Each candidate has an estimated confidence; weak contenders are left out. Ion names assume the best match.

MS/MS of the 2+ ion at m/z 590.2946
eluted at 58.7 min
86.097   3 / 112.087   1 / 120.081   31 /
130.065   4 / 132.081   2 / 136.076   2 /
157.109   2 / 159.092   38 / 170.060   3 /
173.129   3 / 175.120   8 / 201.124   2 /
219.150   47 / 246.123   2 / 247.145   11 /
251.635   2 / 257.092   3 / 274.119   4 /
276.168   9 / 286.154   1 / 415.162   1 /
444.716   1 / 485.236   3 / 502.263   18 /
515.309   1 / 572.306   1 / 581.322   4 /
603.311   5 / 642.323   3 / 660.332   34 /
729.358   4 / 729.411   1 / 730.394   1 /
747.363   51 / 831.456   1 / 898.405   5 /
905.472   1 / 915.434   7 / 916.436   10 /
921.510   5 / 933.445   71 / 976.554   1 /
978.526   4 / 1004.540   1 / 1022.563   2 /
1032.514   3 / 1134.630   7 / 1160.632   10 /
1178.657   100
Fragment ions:
ion	m/z
immonium R-NH3	112.087
immonium F	120.081
y1-H2O	157.109
immonium W	159.092
y1	175.120
a2	219.150
internal-WS-CO	246.123
b2	247.145
internal-WS	274.119
y2	276.168
internal-VW	286.154
y4-NH3	485.236
y4	502.263
y5	603.311
y6-H2O	642.323
y6	660.332
y7-H2O	729.358
y7	747.363
y8-H2O	915.434
y8	933.445
y9	1032.514
Proposed sequence: FVWSGTPETR (0.99)
Modifications: none; Formula: C54H78N14O16; Explained intensity: 66%; Backbone bonds with an ion: 8 of 9; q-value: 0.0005; Protein's organism: Homo sapiens; Observed mass: 1178.575 Da; Order taken from the database: P7-E8

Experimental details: The specimen is from Homo sapiens. Recorded for this sample: extract: MHC class I immunoprecipitated peptides. The workflow contained no protease digestion step. Mass spectrometer used: orbitrap.